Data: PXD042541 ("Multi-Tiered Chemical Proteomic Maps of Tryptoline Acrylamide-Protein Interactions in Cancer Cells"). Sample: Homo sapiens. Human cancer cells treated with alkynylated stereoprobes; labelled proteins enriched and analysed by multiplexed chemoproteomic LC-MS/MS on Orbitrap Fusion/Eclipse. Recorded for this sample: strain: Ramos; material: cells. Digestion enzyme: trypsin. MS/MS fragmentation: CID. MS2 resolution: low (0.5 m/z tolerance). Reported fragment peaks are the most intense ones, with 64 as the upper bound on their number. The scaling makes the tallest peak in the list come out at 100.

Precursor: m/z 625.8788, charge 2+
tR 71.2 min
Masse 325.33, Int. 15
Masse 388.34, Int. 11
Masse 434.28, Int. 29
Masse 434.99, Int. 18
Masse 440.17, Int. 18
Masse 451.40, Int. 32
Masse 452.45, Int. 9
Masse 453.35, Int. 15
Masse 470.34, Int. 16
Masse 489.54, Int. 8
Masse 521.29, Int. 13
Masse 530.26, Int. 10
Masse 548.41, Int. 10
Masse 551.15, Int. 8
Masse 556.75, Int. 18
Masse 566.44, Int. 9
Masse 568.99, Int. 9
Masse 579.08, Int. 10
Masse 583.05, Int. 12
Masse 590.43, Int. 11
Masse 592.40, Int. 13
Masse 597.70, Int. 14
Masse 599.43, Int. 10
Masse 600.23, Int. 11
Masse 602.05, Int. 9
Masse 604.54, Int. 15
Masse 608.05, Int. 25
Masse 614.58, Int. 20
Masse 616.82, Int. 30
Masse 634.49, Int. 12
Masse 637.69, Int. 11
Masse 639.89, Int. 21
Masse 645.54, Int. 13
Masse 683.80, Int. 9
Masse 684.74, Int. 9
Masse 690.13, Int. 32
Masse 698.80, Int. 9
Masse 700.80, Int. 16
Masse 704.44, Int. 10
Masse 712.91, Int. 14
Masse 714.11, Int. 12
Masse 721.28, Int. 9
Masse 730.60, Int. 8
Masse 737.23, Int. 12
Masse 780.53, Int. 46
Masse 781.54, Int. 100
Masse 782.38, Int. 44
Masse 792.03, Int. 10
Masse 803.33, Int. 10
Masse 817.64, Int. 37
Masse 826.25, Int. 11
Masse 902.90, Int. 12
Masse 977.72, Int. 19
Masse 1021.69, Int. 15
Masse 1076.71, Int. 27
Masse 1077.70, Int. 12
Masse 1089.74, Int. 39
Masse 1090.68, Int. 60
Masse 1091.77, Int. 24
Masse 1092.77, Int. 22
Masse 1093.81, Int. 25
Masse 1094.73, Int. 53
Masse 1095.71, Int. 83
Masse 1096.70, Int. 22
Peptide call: (tmtpro)-ESIFPVVR
Match confidence: firm
PTMs: a TMTpro tag on the N-terminus
Precursor mass error: +6.0 ppm
Species: Homo sapiens
Neutral mass: 1249.743 Da
Order taken from the database: P5-V6
Fragment assignments: 434.28: b1, 453.35: y4-NH3, 470.34: y4, 521.29: b2, 616.82: precursor-H2O++, 634.49: b3, 730.60: y6, 781.54: b4, 782.38: b4 iso1, 817.64: y7, 977.72: b6, 1076.71: b7, 1077.70: b7 iso1